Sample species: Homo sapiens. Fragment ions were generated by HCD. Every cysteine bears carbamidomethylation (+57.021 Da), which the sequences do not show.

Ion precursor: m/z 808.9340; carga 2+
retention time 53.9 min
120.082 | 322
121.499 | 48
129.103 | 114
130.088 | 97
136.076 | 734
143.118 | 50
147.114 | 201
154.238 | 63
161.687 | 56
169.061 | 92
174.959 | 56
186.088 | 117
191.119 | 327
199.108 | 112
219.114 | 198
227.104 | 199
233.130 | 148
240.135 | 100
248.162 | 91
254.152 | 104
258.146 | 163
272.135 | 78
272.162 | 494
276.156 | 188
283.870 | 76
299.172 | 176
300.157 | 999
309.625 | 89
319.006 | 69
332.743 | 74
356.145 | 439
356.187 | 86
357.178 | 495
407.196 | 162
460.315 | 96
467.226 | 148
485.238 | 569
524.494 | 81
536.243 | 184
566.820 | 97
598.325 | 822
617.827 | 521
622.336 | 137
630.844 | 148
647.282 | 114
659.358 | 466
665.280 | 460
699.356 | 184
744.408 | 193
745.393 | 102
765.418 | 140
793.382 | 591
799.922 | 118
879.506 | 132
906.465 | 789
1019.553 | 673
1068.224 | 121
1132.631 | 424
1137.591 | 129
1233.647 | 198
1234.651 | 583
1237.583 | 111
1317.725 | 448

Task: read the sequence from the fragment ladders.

In neutral form, the 2+ precursor at m/z 808.9340 has a mass of 1615.853 Da.

y ladder (C-terminus first), start = water + proton (19.018):
y1 147.114: +128.096 = K
y2 276.156: +129.042 = E
y3 407.196: +131.040 = M
y4 536.243: +129.047 = E
y5 665.280: +129.037 = E
y6 793.382: +128.102 = K
y7 906.465: +113.083 = L/I
y8 1019.553: +113.088 = L/I
y9 1132.631: +113.078 = L/I
y11 1317.725: +185.094 = a mass that would fit A + N, or G + Q
MH+ exceeds the last y ion by 299.14, corresponding to a gap, left open

b series, reading in from the N-terminus, initial value a proton (1.007):
b? 300.157: +299.150 = a mass that would fit L/I + W
b? 357.178: +57.021 = G
b? 485.238: +128.060 = Q
b? 598.325: +113.087 = L/I

What the steps support is <gap 299.150>GQLLLKEEMEK; they leave the rest open. L = Leu or Ile.

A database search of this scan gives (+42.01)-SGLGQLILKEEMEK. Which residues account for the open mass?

(+42.01)-SGL accounts for the 299.150 gap (calc. 299.148).
Total: 1615.849 Da calculated, 1615.853 Da from the precursor.

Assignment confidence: near certain
Assignments: 129.103 y1-H2O, 130.088 y1-NH3, 147.114 y1, 169.061 b2-H2O, 186.088 internal GQ, 258.146 y2-H2O, 272.162 a3, 276.156 y2, 299.172 internal LGQ, 300.157 b3, 357.178 b4, 407.196 y3, 467.226 b5-H2O, 485.238 b5, 536.243 y4, 566.820 y9^2+, 598.325 b6, 622.336 y10-NH3^2+, 630.844 y10^2+, 647.282 y5-H2O, 659.358 y11^2+, 665.280 y5, 744.408 y13^2+, 793.382 y6, 799.922 precursor-H2O^2+, 906.465 y7, 1019.553 y8, 1132.631 y9, 1317.725 y11